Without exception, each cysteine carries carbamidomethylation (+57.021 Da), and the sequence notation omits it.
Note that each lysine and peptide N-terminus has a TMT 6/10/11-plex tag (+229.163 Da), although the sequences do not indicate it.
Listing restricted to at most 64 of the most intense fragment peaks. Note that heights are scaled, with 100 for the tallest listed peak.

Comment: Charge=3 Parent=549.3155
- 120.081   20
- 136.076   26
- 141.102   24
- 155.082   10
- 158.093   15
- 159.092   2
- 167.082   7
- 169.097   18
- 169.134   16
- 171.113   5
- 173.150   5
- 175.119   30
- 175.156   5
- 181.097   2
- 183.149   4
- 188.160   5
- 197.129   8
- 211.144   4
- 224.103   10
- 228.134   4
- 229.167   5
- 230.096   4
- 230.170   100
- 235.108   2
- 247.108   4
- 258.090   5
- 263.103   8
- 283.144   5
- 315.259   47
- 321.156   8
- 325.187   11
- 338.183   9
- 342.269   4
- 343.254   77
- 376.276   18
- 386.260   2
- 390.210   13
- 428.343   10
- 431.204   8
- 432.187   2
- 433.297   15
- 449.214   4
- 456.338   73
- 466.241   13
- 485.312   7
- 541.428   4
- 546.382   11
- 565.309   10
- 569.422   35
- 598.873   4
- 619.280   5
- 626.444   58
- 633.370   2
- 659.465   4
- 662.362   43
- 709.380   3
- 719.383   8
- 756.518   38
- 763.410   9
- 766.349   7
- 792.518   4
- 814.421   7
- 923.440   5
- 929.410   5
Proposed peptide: LLLGPCTPVQYR (0.99)
Backbone bonds with an ion: 11 of 11
Precursor neutral mass: 1644.925 Da
Stretches of unproven order: none
Identified fragments: [(136.076, "imm. Y"), (155.082, "internal-GP"), (158.093, "y_1-17"), (169.134, "internal-PV-28"), (171.113, "internal-LG"), (175.119, "y_1"), (197.129, "internal-PV"), (228.134, "internal-VQ"), (230.096, "internal-PC-28"), (230.170, "tag ion"), (258.090, "internal-PC"), (315.259, "a_1"), (321.156, "y_2-17"), (325.187, "internal-PVQ"), (338.183, "y_2"), (343.254, "b_1"), (428.343, "a_2"), (449.214, "y_3-17"), (456.338, "b_2"), (466.241, "y_3"), (541.428, "a_3"), (565.309, "y_4"), (569.422, "b_3"), (626.444, "b_4"), (662.362, "y_5"), (763.410, "y_6"), (923.440, "y_7")]

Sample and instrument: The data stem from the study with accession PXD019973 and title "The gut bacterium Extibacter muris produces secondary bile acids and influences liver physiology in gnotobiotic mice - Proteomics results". Sample: Mus musculus. Recorded for this sample: material: liver. Cleavage enzyme: trypsin. Mass spectrometer used: Q Exactive HF.